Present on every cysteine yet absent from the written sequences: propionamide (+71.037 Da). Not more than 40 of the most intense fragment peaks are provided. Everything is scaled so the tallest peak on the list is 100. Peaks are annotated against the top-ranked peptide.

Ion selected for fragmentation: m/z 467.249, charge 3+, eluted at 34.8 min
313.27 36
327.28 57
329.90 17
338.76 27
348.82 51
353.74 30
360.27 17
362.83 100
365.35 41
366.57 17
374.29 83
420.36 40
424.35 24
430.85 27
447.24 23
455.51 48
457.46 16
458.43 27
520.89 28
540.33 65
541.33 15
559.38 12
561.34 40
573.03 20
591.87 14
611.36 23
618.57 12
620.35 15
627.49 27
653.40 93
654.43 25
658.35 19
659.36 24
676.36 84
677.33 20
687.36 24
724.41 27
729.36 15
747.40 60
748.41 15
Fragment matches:
y4 360.27
y5 +S 447.24
y6 +N 561.34
y7 +D 676.36
y7++ 338.76
y8 +A 747.40
y8++ 374.29
y9++ +L 430.85
b5 540.33
b6 +L 653.40
b6++ 327.28
b7 +A 724.41
b7++ 362.83
b8++ +D 420.36
b10++ +NS 520.89
b12++ +AA 591.87
b13++ +A 627.49
y7-NH3 659.36
b7-H2O++ 353.74
b5 13C 541.33
b6 13C 654.43
y7 13C 677.33
y8 13C 748.41
Proposed peptide: AHFALLADNSAAAK
Posterior probability: 0.99
Mods: none
Molecular formula: C62H98N18O19
Theoretical neutral mass: 1398.7256 Da
Share of listed intensity explained: 69%
Observed mass: 1398.725 Da
Stretches of unproven order: A1-L5

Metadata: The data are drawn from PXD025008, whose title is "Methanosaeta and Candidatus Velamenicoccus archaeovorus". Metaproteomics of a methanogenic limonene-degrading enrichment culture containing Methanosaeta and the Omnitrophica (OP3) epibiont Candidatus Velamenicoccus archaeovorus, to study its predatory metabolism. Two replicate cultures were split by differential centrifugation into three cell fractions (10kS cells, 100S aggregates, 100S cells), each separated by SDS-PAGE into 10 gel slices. Sample conditions: run type: fraction series; organism: Methanosaeta and Candidatus Velamenicoccus archaeovorus (enrichment culture); material: cells; medium: methanogenic medium with limonene as carbon source; fraction: gel slice 10. Proteolytic enzyme: trypsin. For these measurements the instrument was LTQ Orbitrap Velos and fragmentation was done by CID. The fragment scans are low resolution (about ±0.5 m/z).